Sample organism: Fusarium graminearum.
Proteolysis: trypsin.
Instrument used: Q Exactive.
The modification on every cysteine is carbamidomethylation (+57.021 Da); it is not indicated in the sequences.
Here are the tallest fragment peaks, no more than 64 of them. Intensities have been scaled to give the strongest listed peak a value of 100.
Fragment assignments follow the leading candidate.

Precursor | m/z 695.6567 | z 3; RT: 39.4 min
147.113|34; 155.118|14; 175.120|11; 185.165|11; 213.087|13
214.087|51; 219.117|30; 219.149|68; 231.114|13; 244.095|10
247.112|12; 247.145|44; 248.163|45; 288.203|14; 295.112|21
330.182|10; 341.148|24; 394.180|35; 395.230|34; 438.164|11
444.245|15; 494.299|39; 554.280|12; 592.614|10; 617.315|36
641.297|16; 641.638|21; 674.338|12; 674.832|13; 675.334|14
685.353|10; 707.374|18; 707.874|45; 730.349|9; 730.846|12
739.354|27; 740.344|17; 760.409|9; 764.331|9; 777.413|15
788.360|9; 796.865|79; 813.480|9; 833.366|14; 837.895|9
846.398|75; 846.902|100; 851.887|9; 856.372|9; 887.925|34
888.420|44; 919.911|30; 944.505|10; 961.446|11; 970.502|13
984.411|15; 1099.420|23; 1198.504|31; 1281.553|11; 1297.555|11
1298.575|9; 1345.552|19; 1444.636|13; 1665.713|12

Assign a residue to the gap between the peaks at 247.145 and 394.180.
The interval measures 147.035 and matches methionine (M) with oxidation, residue mass 147.035.

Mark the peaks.
147.11 [y1], 219.12 [M[+15.9949]V-CO internal], 219.15 [a2], 244.10 [NE internal], 247.11 [M[+15.9949]V internal], 247.15 [b2], 248.16 [y2], 295.11 [FM[+15.9949] internal], 330.18 [b3-CH4SO], 394.18 [b3], 395.23 [y3], 494.30 [y4], 617.32 [y11²⁺], 674.83 [y12²⁺], 675.33 [y12²⁺ iso1], 730.35 [y13-H2O²⁺], 730.85 [y13-H2O²⁺ iso1], 739.35 [y13²⁺], 777.41 [y7], 788.36 [y14-NH3²⁺], 796.87 [y14²⁺], 837.90 [y15-NH3²⁺], 846.40 [y15²⁺], 846.90 [y15²⁺ iso1], 919.91 [y16²⁺]

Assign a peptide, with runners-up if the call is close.
VFM[+15.9949]VDEDGNERPADVFTK
Estimated probability: 99%

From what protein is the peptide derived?
YEATS domain-containing protein (FUG_LOCUS133133, A0A4E9D6L7, Gibberella zeae), residues 33 to 50.

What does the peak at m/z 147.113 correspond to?
m/z 147.113: y1, the last residue (K), charge 1+.

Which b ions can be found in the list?
b2 and b3.

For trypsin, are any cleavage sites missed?
No, none.